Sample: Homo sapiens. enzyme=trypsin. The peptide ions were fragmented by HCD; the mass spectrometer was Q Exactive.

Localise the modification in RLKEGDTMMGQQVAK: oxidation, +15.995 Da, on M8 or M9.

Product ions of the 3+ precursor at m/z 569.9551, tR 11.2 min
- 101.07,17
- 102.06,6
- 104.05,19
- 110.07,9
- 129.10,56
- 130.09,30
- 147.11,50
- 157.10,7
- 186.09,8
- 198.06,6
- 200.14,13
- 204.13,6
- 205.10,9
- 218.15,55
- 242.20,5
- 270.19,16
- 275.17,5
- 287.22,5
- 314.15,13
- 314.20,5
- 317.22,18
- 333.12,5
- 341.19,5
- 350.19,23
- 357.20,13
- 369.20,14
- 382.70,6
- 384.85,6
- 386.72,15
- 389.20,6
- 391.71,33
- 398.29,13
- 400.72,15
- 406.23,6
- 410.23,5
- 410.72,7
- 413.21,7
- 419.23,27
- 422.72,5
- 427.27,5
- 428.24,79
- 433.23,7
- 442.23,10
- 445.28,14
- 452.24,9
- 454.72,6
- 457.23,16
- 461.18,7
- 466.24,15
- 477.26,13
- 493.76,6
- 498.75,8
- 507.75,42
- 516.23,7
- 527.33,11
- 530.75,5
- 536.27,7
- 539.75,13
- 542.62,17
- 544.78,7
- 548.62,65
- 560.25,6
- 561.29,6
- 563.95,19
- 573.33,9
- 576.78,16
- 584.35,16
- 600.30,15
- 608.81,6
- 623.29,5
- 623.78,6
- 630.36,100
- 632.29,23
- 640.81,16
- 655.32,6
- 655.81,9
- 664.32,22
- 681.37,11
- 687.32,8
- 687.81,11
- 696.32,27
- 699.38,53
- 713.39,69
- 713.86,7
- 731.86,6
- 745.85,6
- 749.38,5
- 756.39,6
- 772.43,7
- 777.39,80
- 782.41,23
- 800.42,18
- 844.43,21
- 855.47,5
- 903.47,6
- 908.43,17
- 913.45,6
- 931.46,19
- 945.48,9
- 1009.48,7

Judged by b8++ at 466.24, y7 at 777.39 and b8 at 931.46, the fit is to M9 and not to M8. RLKEGDTMM(ox)GQQVAK, modified at M9.

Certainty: near certain
Fragment matches:
* 101.07 = imm(Q)
* 102.06 = imm(E)
* 104.05 = imm(M)
* 129.10 = y1-H2O
* 130.09 = y1-NH3
* 147.11 = y1
* 186.09 = GQ internal
* 200.14 = y2-H2O
* 218.15 = y2
* 242.20 = a2
* 270.19 = b2
* 314.15 = GQQ internal
* 317.22 = y3
* 333.12 = M(ox)GQ internal
* 341.19 = b6-H2O++
* 350.19 = b6++
* 357.20 = y7-CH4SO++
* 389.20 = y7++
* 391.71 = b7-H2O++
* 398.29 = b3
* 400.72 = b7++
* 413.21 = GQQV internal
* 422.72 = y8-CH4SO++
* 427.27 = y4-H2O
* 445.28 = y4
* 454.72 = y8++
* 457.23 = b8-H2O++
* 461.18 = M(ox)GQQ internal
* 466.24 = b8++
* 527.33 = b4
* 530.75 = b9-H2O++
* 539.75 = b9++
* 548.62 = precursor-CH4SO+++
* 563.95 = precursor-H2O+++
* 573.33 = y5
* 584.35 = b5
* 623.29 = b11-H2O++
* 623.78 = b11-NH3++
* 630.36 = y6
* 632.29 = b11++
* 681.37 = b6-H2O
* 687.32 = b12-H2O++
* 687.81 = b12-NH3++
* 696.32 = b12++
* 699.38 = b6
* 713.39 = y7-CH4SO
* 745.85 = b13++
* 772.43 = a7
* 777.39 = y7
* 782.41 = b7-H2O
* 800.42 = b7
* 844.43 = y8-CH4SO
* 903.47 = a8
* 908.43 = y8
* 913.45 = b8-H2O
* 931.46 = b8
* 945.48 = y9-CH4SO
* 1009.48 = y9